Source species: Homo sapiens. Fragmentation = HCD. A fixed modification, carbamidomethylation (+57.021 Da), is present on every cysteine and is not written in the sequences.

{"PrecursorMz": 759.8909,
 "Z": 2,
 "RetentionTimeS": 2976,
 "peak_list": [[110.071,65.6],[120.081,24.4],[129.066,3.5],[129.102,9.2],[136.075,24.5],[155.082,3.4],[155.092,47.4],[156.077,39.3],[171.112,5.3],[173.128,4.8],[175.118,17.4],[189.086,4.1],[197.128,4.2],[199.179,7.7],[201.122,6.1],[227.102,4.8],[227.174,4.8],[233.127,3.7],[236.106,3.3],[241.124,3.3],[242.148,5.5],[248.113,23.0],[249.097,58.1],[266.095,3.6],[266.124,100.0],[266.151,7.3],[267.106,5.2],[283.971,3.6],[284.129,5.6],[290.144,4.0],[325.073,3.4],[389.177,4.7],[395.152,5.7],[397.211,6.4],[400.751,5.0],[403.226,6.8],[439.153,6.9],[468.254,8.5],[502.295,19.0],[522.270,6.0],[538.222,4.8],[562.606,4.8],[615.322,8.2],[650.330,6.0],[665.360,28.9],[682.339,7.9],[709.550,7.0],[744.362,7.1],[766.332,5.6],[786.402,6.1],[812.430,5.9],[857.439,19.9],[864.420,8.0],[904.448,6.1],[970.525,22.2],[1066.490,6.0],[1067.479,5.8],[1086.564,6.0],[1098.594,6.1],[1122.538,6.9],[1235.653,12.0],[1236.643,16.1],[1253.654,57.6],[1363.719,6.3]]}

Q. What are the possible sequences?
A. HQPADLLEFALQH (99%)

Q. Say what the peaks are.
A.
- 110.071: immonium H
- 120.081: immonium F
- 156.077: y1
- 199.179: LL-CO internal
- 227.174: LL internal
- 242.148: LQ internal
- 248.113: b2-H2O
- 249.097: b2-NH3
- 266.124: b2
- 267.106: y2-NH3
- 468.254: y4
- 615.322: y5
- 744.362: y6
- 857.439: y7
- 904.448: b8
- 970.525: y8
- 1122.538: b10
- 1235.653: b11
- 1236.643: y11-NH3
- 1253.654: y11
- 1363.719: b12

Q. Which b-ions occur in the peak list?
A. b2, b8, b10, b11 and b12.

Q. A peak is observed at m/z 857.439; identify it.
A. m/z 857.439 = y7; the last 7 residues (LEFALQH), charge 1+.